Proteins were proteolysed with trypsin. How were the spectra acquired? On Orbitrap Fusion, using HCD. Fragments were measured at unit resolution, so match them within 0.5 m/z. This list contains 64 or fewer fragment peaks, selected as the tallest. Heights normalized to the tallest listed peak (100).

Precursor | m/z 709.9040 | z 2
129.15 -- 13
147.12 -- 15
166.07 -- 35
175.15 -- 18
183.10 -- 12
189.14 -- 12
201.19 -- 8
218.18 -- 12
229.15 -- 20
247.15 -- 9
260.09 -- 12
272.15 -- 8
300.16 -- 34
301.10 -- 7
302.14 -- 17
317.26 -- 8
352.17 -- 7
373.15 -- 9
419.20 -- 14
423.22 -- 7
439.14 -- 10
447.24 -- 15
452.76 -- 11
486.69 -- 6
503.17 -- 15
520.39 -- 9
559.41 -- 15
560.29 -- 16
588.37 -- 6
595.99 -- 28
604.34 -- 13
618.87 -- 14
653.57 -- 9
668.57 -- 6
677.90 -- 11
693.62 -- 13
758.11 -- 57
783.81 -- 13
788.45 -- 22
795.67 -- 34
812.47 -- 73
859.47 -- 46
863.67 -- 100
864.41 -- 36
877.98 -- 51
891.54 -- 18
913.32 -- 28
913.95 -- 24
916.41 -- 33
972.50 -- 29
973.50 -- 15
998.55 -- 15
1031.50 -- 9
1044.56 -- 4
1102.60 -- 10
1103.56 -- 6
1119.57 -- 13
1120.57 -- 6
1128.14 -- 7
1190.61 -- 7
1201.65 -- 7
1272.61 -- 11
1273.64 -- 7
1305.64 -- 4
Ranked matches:
#1 LDAFLASIRDVAK (99%)
Modified residues: none; Calculated monoisotopic mass: 1417.7929 Da; Mass error: +0.4 ppm; Explained intensity: 33%; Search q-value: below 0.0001; Observed mass: 1417.793 Da
Labelled peaks:
y8: 859.47
b3: 300.16
y9: 972.50
y11++: 595.99
y7: 788.45
b2: 229.15
b5: 560.29
y1: 147.12
y9 isotope: 973.50
b4: 447.24
a4: 419.20
y1-H2O: 129.15
y10: 1119.57
y2: 218.18
b12: 1272.61
b10: 1102.60
y12++: 653.57
a3: 272.15
y3: 317.26
b11: 1201.65
b12 isotope: 1273.64
y11: 1190.61
y9++: 486.69
y5: 588.37
y10 isotope: 1120.57
b10 isotope: 1103.56
y12: 1305.64